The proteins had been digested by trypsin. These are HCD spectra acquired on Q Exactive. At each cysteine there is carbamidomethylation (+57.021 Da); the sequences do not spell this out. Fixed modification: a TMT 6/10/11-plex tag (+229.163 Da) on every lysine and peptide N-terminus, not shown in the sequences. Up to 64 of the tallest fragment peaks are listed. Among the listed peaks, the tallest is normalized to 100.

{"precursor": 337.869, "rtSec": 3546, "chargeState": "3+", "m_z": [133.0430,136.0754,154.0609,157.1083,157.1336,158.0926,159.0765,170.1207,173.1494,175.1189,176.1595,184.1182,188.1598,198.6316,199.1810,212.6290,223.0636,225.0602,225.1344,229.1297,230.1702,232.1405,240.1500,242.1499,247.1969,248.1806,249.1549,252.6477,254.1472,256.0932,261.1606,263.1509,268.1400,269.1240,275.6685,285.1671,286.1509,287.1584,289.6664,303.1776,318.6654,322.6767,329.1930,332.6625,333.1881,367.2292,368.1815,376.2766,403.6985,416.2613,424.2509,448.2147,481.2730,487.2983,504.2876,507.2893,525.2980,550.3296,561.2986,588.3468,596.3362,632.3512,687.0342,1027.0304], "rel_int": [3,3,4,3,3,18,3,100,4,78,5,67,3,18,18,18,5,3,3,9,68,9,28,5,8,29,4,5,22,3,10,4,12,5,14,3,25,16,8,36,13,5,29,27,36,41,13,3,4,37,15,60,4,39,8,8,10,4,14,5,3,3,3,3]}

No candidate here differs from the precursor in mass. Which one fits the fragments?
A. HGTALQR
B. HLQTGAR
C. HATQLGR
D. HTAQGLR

A.

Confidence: very strong
Interpreted peaks: 175.1189 (y(1)+), 303.1776 (y(2)+), 416.2613 (y(3)+), 487.2983 (y(4)+), 588.3468 (y(5)+), 367.2292 (b(1)+), 184.1182 (b(1)++), 424.2509 (b(2)+), 212.6290 (b(2)++), 525.2980 (b(3)+), 263.1509 (b(3)++), 596.3362 (b(4)+), 157.1083 (y(1)-H2O+), 158.0926 (y(1)-NH3+), 285.1671 (y(2)-H2O+), 286.1509 (y(2)-NH3+), 507.2893 (b(3)-H2O+), 254.1472 (b(3)-H2O++), 289.6664 (b(4)-H2O++), 159.0765 (int(GT)), 242.1499 (int(LQ)), 230.1702 (cleaved tag)